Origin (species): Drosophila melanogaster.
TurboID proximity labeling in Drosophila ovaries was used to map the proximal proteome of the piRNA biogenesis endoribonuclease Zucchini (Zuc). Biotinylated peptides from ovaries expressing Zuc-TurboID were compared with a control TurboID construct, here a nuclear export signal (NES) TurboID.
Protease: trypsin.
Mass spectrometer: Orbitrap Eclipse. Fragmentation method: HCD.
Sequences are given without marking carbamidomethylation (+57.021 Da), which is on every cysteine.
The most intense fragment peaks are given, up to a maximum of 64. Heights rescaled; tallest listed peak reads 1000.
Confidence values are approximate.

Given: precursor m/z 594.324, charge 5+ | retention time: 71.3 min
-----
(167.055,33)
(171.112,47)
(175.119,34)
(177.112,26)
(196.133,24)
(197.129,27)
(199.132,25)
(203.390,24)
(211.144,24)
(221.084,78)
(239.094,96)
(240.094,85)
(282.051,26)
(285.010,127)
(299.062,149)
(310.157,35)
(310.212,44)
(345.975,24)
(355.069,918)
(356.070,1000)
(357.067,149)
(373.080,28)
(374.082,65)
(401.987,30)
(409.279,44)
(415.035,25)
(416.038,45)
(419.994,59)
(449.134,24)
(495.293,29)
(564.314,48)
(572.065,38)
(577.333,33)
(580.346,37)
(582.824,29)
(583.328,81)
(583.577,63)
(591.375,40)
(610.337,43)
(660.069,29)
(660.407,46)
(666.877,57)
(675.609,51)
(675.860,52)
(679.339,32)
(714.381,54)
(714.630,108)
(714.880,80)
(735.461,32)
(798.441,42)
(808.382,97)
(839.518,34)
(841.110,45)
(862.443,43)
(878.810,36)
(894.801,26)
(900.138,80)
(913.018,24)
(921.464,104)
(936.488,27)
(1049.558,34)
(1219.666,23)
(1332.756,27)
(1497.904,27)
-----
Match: IGVLDESRM(+15.99)KLDYVLGLKIEDFLER
Confidence: probable
Could also be: -
Modifications: oxidation on M9; Elemental formula: C133H219N33O41S; Calculated mass: 2966.5787 Da; Intensity explained: 14%; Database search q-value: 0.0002; Protein match: Small ribosomal subunit protein uS4 (RpS9, P55935); Neutral mass: 2966.584 Da; Order taken from the database: I1-G2, D5-V14, G16-L17, F22-E24
Assigned peaks:
171.112,b2
175.119,y1
564.314,y4
610.337,y10++
666.877,y11++
679.339,y5
808.382,y6
862.443,y21+++
900.138,y22+++
921.464,y7
1049.558,y8
1219.666,y10
1332.756,y11